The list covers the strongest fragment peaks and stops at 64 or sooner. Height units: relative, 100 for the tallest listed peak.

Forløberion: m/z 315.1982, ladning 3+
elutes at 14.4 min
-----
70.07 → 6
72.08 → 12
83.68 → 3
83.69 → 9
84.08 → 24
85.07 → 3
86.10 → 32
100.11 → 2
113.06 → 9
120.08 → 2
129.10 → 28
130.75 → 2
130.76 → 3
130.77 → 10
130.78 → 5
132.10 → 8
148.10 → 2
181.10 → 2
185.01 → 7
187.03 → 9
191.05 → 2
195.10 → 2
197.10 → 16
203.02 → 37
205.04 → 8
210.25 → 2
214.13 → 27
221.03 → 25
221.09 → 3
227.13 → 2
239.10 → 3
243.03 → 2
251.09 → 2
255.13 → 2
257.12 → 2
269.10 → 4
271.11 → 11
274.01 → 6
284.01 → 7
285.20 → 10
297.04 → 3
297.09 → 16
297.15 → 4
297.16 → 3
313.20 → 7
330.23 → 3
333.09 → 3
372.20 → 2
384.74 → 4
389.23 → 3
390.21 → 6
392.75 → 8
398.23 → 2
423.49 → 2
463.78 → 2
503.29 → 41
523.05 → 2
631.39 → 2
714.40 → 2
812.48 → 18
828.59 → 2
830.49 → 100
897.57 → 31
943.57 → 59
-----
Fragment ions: 132.10 is y1+ +L | 503.29 is y5+ | 631.39 is y6+ +K | 214.13 is b2+ +GR | 313.20 is b3+ +V | 812.48 is b8+ | 197.10 is b2-NH3+ | 148.10 is b3-H2O++ | 398.23 is b8-NH3++ | 285.20 is a3+ | 372.20 is internal-GRTG | 72.08 is immonium V | 84.08 is immonium K-NH3 | 86.10 is immonium L/I
Interpretation: GRVKGRTGL (confident)
Calculated mass: 942.5723 Da
Mass error: +0.5 ppm
Matched intensity: 30%
Backbone bonds with an ion: 4 of 8
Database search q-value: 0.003
Source protein: Nuclear pore membrane glycoprotein 210 (NUP210, Q8TEM1)
Location: 1245-1253
Neutral mass: 942.573 Da
Order not fixed by the main ion series: G1-R2, G5-G8

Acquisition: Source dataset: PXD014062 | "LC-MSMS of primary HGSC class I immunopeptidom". Organism of origin: Homo sapiens. Recorded for this sample: material: ovarian tumor tissue; clinical group: high-grade serous ovarian carcinoma; extract: MHC class I immunoprecipitated peptides (W6/32). No protease step here; the peptides were measured undigested. MS instrument: Q Exactive HF.